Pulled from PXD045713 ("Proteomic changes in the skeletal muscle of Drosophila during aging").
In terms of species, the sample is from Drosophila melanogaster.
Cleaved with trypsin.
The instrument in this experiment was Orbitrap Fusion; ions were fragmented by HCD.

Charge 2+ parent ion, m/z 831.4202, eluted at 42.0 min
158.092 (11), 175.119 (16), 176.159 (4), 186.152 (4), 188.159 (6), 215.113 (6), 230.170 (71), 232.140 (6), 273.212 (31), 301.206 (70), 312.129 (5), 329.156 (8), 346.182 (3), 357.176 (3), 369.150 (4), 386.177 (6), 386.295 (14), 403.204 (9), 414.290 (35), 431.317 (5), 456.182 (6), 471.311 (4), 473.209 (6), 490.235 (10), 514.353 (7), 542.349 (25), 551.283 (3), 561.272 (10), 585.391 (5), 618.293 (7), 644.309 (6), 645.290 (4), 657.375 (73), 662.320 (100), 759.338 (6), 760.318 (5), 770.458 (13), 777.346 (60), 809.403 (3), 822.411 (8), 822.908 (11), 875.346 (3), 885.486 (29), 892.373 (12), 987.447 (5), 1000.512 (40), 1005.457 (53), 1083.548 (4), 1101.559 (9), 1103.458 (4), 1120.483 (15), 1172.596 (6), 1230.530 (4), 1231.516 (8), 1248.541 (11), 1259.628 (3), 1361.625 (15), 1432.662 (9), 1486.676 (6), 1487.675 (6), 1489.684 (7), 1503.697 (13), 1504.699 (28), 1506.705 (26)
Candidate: [TMT6plex]-ALQDLDDTASGNGR
Conf.: near certain, 99%
Formula: C64[13C]4H113N20[15N]O27
Calculated monoisotopic mass: 1660.8219 Da
Mass error: +2.4 ppm
Matched intensity: 85%
Protein: non-specific serine/threonine protein kinase (Vps15, Q9VHH2)
Species: Drosophila melanogaster
Peaks accounted for: 175.119 = y1; 232.140 = y2; 346.182 = y3; 403.204 = y4; 490.235 = y5; 561.272 = y6; 662.320 = y7; 777.346 = y8; 892.373 = y9; 1005.457 = y10; 1120.483 = y11; 1248.541 = y12; 1361.625 = y13; 301.206 = b1; 414.290 = b2; 542.349 = b3; 657.375 = b4; 770.458 = b5; 885.486 = b6; 1000.512 = b7; 1101.559 = b8; 1172.596 = b9; 1259.628 = b10; 158.092 = y1-NH3; 215.113 = y2-NH3; 329.156 = y3-NH3; 386.177 = y4-NH3; 473.209 = y5-NH3; 644.309 = y7-H2O; 645.290 = y7-NH3; 759.338 = y8-H2O; 760.318 = y8-NH3; 875.346 = y9-NH3; 987.447 = y10-H2O; 1103.458 = y11-NH3; 1230.530 = y12-H2O; 1231.516 = y12-NH3; 1083.548 = b8-H2O; 273.212 = a1; 386.295 = a2; 514.353 = a3; 822.411 = p-H2O++; 822.908 = p-NH3++; 357.176 = LQD internal; 230.170 = tag ion